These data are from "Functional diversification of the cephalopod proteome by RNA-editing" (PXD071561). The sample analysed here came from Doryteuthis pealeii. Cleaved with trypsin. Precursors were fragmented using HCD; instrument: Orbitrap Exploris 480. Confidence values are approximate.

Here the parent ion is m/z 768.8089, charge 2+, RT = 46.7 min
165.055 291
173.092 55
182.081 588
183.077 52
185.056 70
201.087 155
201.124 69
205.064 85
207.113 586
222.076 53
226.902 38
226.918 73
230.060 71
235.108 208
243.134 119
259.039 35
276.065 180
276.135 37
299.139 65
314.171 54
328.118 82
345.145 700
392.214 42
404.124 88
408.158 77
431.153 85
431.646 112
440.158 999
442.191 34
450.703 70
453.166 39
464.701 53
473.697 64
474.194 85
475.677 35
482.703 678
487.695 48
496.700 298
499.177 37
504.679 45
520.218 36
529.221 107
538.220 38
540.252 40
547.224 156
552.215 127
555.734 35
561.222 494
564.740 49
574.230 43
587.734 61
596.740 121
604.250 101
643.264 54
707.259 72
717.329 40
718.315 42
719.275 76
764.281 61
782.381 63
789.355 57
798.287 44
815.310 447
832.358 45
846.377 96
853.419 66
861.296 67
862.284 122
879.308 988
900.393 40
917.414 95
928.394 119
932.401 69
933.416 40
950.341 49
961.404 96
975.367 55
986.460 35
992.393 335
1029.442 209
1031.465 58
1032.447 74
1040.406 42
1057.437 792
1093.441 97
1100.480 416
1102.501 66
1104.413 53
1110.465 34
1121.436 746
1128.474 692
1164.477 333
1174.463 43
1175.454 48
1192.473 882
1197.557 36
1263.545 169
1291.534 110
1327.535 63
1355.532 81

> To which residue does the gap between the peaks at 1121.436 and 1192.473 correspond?
Here the gap is 71.037, a match for alanine (A) with its residue mass of 71.037.

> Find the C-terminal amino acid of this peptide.
Y = tyrosine.

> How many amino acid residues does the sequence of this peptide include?
12 residues long.

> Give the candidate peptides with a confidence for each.
C[Carbamidomethyl]DQM[Oxidation]RGDIEAYY 0.99

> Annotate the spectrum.
b7^2+ = 440.16, b7 = 879.31, b10 = 1192.47, b9-CH4SO = 1057.44, b9 = 1121.44, y2 = 345.15, b10-CH4SO = 1128.47, y1 = 182.08, internal AY-CO = 207.11, b9^2+ = 561.22, b7-CH4SO = 815.31, b8 = 992.39, a10 = 1164.48, b8^2+ = 496.70, internal AY = 235.11, b2 = 276.07, internal EA = 201.09, b9-H2O^2+ = 552.22, b7-NH3 = 862.28, b10^2+ = 596.74, b8-CH4SO = 928.39, internal IE = 243.13, b7-NH3^2+ = 431.65, b11-CH4SO = 1291.53, a9 = 1093.44, b3 = 404.12, b7-H2O^2+ = 431.15, b11 = 1355.53, b5 = 707.26, b7-H2O = 861.30, a11 = 1327.54, b6 = 764.28, b10-H2O^2+ = 587.73, b8-NH3 = 975.37, internal EA-CO = 173.09, b5-CH4SO = 643.26, internal IEA = 314.17, b9-NH3 = 1104.41, internal EA-H2O = 183.08, b8-H2O^2+ = 487.70, b10-NH3 = 1175.45, b10-H2O = 1174.46, y10-CH4SO = 1197.56, y8 = 986.46